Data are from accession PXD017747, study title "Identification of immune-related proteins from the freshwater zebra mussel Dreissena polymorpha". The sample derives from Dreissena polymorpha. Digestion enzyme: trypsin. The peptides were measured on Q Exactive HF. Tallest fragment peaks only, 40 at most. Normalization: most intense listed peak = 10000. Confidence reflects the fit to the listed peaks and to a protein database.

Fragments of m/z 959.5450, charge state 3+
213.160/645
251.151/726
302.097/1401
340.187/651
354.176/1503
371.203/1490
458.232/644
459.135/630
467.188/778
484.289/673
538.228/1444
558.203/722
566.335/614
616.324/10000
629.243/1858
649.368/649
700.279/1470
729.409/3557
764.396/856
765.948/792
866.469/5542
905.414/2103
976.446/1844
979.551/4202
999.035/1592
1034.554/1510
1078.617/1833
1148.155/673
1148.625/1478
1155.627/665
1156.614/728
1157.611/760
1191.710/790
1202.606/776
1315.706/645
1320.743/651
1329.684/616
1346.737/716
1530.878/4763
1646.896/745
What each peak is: y5 = 616.324, y7 = 866.469, y13 = 1530.878, y8 = 979.551, y6 = 729.409, y9 = 1078.617, y17^2+ = 999.035, y18^2+ = 1034.554, b3-NH3 = 354.176, b3 = 371.203, y13^2+ = 765.948, y10 = 1191.710, internal-HDVD = 467.188, internal-LH = 251.151, b12 = 1346.737, b4 = 484.289, internal-PLE = 340.187, y11 = 1320.743, internal-LV = 213.160, b5-NH3 = 566.335
Possible sequences: {"K[+43.0058]AQLVIIAHDVDPLELVLHLPALC[+57.0215]R": "85%", "[+43.0058]-KAQLVIIAHDVDPLELVLHLPALC[+57.0215]R": "5%"}
The fragments leave the site open.
Protein match: 60S ribosomal protein L7a (DPMN_156138, A0A9D4J7A4)
Neutral mass: 2875.613 Da
Stretches of unproven order: K1-Q3, V5-I7, H9-D12, P13-L14, P21-R25